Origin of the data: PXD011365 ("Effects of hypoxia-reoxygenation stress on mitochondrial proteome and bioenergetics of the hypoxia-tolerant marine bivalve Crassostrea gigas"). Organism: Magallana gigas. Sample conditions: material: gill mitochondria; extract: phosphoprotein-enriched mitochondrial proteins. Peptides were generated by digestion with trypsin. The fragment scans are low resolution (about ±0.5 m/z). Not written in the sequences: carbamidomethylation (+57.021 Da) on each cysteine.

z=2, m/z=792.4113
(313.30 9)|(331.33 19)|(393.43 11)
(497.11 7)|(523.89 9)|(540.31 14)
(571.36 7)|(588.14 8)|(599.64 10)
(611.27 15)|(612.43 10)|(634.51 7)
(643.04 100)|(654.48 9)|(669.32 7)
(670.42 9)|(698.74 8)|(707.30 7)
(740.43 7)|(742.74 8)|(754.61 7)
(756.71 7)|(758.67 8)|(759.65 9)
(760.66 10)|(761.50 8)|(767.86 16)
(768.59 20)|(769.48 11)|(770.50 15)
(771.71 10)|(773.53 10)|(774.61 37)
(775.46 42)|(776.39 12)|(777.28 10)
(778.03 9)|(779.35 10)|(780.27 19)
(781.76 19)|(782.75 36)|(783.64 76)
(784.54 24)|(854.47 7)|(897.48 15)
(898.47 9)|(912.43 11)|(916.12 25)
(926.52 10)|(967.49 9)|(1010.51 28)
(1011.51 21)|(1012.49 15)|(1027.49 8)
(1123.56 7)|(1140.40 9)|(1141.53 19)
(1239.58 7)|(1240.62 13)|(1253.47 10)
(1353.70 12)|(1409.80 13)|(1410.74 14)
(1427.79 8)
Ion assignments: 331.33 is y2 | 1140.40 is y9 | 599.64 is y10++ | 643.04 is y11++ | 707.30 is y12++ | 742.74 is y13++ | 670.42 is b7 | 1253.47 is b12 | 1409.80 is b13 | 313.30 is y2-H2O | 897.48 is y7-NH3 | 1123.56 is y9-NH3 | 540.31 is y4-NH3 or b6-NH3 | 1010.51 is b10-NH3 or y8-NH3 | 1027.49 is y8 or b10 | 783.64 is prec-H2O++ | 898.47 is y7-NH3 iso1 | 1410.74 is b13 iso1
Candidate: VAESGILENNPERR (confidence 0.99)
PTMs: none
Elemental formula: C65H110N22O24
Error: +1.1 ppm
Cleavages seen: 8 of 13
From protein: LIM domain and actin-binding protein 1 (CGI_10012729, K1QT91)
Neutral mass: 1582.808 Da
Order not fixed by the main ion series: E8-E12